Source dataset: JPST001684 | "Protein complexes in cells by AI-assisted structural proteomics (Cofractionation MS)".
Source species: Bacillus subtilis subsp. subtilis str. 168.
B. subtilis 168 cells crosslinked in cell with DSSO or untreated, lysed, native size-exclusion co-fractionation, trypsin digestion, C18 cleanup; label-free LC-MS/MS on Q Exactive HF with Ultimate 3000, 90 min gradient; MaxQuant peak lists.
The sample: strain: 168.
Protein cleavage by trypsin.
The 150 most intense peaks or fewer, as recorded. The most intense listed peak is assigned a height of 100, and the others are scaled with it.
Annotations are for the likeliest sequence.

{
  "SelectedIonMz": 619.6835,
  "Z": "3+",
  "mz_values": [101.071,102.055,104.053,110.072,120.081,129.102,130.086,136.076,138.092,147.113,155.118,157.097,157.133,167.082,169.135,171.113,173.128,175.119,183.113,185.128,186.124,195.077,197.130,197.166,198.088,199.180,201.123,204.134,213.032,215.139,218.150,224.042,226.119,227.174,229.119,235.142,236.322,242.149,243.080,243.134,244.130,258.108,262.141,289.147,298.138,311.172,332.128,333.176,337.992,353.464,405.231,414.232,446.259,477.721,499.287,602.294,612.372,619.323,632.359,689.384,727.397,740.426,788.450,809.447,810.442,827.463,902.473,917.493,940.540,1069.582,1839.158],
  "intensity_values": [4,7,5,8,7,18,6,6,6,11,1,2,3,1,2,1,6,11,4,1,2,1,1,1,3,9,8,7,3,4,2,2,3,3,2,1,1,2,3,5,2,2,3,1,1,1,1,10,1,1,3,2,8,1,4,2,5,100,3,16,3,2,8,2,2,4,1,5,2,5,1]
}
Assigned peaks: no assignments
Sequences that fit: unidentified